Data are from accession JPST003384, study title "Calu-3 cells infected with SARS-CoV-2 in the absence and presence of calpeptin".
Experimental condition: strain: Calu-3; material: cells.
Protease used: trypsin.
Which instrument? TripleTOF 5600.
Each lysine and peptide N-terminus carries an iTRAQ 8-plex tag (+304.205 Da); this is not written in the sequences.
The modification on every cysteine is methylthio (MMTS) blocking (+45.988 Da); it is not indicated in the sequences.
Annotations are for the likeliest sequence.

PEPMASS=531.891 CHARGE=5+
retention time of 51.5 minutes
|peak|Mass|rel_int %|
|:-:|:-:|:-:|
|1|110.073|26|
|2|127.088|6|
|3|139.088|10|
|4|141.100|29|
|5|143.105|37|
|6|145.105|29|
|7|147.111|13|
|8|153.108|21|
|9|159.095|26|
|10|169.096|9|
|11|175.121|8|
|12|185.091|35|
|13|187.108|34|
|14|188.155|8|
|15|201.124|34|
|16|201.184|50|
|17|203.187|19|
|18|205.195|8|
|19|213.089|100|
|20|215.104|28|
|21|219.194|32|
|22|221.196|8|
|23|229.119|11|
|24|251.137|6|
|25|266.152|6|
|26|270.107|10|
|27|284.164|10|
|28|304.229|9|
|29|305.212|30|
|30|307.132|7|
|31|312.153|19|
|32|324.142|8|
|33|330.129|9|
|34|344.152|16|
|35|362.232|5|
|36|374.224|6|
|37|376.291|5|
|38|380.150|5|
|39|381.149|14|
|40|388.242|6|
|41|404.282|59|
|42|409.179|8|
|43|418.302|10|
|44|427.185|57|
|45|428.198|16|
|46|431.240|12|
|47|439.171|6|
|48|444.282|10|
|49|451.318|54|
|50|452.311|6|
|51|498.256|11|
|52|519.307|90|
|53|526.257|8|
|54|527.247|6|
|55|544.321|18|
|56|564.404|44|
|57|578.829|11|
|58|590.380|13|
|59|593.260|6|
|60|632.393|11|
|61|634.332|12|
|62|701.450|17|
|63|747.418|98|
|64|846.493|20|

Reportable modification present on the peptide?
None.

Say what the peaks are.
y1 = 451.318, y2 = 564.404, y3 = 701.450, y4(2+) = 444.282, y7(2+) = 578.829, b1 = 404.282, b2 = 519.307, b3 = 632.393, b4 = 747.418, b5 = 846.493, y8-NH3(2+) = 634.332, a1 = 376.291, int(GPD) = 270.107, int(DVP) = 312.153, int(DVD) = 330.129, int(DVPD) = 427.185, int(DWH) = 439.171, imm H = 110.073, tag ion = 305.212

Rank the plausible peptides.
VDIDVPDVDVQGPDWHLK
Estimated confidence: 99%
Alternatives: none close

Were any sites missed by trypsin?
No missed cleavages.

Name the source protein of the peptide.
Neuroblast differentiation-associated protein AHNAK (AHNAK, Q09666), residues 4170 to 4187.

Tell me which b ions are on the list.
b1, b2, b3, b4 and b5.